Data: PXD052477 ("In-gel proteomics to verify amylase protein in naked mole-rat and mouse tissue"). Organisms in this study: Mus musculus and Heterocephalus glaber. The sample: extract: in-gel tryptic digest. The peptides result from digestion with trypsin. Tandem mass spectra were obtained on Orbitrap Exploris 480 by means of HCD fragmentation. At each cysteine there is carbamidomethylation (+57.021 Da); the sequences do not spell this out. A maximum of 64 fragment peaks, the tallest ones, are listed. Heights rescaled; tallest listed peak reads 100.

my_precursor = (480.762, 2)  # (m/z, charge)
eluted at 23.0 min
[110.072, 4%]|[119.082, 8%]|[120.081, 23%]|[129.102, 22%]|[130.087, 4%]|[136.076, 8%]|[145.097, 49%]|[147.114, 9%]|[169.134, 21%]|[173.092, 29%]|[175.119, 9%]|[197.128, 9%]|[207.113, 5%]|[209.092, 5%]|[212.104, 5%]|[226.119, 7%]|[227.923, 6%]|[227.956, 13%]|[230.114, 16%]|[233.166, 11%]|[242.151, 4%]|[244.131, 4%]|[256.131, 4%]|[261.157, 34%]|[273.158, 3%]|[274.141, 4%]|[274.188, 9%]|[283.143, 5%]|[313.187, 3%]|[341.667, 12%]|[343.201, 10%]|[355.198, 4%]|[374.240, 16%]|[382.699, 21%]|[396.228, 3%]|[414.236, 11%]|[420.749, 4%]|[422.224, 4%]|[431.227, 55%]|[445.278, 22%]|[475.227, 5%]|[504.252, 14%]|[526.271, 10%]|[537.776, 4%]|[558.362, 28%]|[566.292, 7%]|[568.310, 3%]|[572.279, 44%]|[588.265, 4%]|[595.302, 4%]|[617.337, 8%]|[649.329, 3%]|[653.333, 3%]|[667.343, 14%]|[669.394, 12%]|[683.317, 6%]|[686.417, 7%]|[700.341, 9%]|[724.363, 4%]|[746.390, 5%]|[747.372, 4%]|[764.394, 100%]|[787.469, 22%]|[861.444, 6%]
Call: VPPTYEVR [very high]
Modified residues: none
Molecular formula: C44H69N11O13
Theoretical neutral mass: 959.5076 Da
Matched intensity: 34%
Bonds covered: 6 of 7
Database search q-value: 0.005
Residues whose order the peaks leave open: Y5-E6
Fragment assignments: 175.12 is y1 | 274.19 is y2 | 566.29 is y4 | 667.34 is y5 | 764.39 is y6 | 382.70 is y6^2+ | 861.44 is y7 | 431.23 is y7^2+ | 197.13 is b2 | 649.33 is y5-H2O | 746.39 is y6-H2O | 747.37 is y6-NH3 | 422.22 is y7-H2O^2+ | 169.13 is a2 | 588.27 is int PPTYE | 136.08 is imm(Y)